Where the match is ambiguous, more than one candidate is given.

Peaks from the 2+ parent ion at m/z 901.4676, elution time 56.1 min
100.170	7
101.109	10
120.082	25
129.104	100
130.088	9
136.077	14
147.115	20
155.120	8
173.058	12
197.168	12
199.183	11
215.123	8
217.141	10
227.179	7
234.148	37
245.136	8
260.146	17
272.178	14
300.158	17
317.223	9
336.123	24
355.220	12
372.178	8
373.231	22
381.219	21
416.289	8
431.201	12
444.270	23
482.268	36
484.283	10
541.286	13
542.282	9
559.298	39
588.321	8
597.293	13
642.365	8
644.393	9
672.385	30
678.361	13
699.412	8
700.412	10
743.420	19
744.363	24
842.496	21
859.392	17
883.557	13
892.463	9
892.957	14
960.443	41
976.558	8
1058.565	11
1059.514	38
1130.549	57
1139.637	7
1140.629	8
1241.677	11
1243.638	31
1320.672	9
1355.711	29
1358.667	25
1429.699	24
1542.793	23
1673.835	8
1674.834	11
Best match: KMLADIAVTDFDTFSK - 99%
Modifications: none; Elemental formula: C81H128N18O26S; Precursor error: +13.2 ppm; Share of listed intensity explained: 75%; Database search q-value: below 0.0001; Protein: Large ribosomal subunit protein bL20 (rplT, A0AB35FYJ0); Protein's organism: Leuconostoc gelidum; Measured neutral mass: 1800.921 Da
Fragment assignments:
mz,ion
147.115,y1
234.148,y2
381.219,y3
482.268,y4
597.293,y5
744.363,y6
859.392,y7
960.443,y8
1059.514,y9
1130.549,y10
1243.638,y11
1358.667,y12
1429.699,y13
1542.793,y14
1673.835,y15
260.146,b2
373.231,b3
444.270,b4
559.298,b5
672.385,b6
743.420,b7
842.496,b8
1058.565,b10
1320.672,b12
129.104,y1-H2O
130.088,y1-NH3
355.220,b3-H2O
541.286,b5-H2O
101.109,a1
644.393,a6
892.463,parent-H2O^2
892.957,parent-NH3^2
217.141,int. ML-CO
245.136,int. ML
300.158,int. LAD
431.201,int. MLAD
120.082,immonium F
1674.834,y15+i

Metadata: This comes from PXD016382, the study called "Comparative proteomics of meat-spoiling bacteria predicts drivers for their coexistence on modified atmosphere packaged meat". Recorded for this sample: material: bacterial cells; medium: meat simulation medium; time: exponential growth phase. Protein cleavage by trypsin. Spectra from Q Exactive HF-X, fragmentation method HCD.